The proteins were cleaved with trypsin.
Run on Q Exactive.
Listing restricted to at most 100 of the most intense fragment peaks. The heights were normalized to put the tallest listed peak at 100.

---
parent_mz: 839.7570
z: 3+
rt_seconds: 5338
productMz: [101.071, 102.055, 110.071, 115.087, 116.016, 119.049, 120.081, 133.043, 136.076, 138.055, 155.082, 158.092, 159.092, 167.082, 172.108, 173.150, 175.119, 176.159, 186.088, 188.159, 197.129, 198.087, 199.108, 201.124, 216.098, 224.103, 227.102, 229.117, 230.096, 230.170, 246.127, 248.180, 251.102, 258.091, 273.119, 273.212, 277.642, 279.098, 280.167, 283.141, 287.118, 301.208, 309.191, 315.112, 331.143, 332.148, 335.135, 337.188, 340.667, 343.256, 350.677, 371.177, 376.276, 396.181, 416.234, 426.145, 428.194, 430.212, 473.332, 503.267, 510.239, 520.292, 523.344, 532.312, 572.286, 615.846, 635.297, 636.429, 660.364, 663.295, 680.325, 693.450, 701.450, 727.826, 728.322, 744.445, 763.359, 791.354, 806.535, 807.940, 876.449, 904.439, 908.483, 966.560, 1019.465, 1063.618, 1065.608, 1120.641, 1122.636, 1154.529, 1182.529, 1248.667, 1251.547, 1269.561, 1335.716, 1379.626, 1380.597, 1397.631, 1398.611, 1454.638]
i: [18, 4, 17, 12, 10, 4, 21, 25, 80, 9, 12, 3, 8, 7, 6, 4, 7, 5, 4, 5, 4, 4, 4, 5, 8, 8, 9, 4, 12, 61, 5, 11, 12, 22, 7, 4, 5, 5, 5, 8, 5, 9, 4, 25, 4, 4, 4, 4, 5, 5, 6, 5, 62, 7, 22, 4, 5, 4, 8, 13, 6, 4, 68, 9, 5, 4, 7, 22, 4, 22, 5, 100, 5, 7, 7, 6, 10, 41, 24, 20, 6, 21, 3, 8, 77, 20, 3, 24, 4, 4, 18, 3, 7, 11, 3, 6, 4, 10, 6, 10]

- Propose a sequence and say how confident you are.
  (tmt)-ADSC(cam)QLDYSQGPC(cam)LGLFK(tmt) (0.99)

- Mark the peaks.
  immonium Q 101.071
immonium F 120.081
immonium C(cam) 133.043
immonium Y 136.076
int(GP) 155.082
int(QG-CO) 158.092
int(QG) 186.088
int(SQ-H2O) 198.087
int(LD-CO) 201.124
int(SQ) 216.098
int(LD) 229.117
int(PC(cam)-CO) 230.096
tag ion 230.170
int(YS) 251.102
int(PC(cam)) 258.091
int(SQG) 273.119
a1 273.212
int(DY) 279.098
int(QGP) 283.141
b1 301.208
int(GPC(cam)) 315.112
int(C(cam)LG) 331.143
int(PC(cam)L) 371.177
y1 376.276
b2 416.234
int(GPC(cam)L) 428.194
b3 503.267
y2 523.344
y7^2 532.312
y3 636.429
b4 663.295
y4 693.450
a5 763.359
b5 791.354
y5 806.535
a6 876.449
b6 904.439
y6 966.560
b7 1019.465
y7 1063.618
y8 1120.641
a8 1154.529
b8 1182.529
b9-H2O 1251.547
b9 1269.561
b10-NH3 1380.597
b10 1397.631
b11 1454.638

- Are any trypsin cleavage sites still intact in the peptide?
  None present.

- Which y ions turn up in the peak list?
  y1, y2, y3, y4, y5, y6, y7 and y8.

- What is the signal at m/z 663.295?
  The annotation at m/z 663.295 is b4, which stands for the first 4 residues (ADSC), charge 1+.

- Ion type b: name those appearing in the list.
  b1, b2, b3, b4, b5, b6, b7, b8, b9, b10 and b11.